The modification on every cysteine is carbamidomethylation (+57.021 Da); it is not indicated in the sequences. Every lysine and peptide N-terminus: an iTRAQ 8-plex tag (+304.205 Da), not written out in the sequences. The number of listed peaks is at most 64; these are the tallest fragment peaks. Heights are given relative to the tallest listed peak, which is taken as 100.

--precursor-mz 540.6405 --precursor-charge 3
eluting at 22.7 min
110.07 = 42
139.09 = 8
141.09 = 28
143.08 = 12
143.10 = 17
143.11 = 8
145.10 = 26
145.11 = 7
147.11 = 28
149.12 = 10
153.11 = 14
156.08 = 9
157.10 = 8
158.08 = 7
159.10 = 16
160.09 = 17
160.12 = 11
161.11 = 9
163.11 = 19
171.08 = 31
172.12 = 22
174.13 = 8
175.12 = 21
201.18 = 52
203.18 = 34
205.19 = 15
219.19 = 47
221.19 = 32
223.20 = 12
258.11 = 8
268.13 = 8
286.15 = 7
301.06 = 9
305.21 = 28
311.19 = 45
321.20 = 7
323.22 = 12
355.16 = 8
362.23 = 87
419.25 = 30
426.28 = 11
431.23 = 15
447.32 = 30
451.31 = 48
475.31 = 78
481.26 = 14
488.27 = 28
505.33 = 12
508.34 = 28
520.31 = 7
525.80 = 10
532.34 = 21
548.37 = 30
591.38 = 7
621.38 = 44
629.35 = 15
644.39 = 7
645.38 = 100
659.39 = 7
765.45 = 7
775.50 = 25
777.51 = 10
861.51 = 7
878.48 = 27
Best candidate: GLP(+15.99)GPP(+15.99)GSP(+15.99)GK, probability 70%
Neutral mass: 1618.900 Da
Interpreted peaks: internal P(+15.99)GP 268.13, tag ion 305.21, y3²⁺ 311.19, internal PP(+15.99)GS 355.16, b1 362.23, y6-NH3²⁺ 431.23, a2 447.32, y1 451.31, b2 475.31, y7²⁺ 488.27, y2 508.34, y3 621.38, b4 645.38, y6 878.48

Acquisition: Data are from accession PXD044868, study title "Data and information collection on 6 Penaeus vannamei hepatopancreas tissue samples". The origin of the sample is Penaeus vannamei. Recorded for this sample: material: hepatopancreas; treatment: white spot syndrome virus infection; time: 12 h post infection. Digestion was done with trypsin. The instrument in this experiment was Q Exactive HF.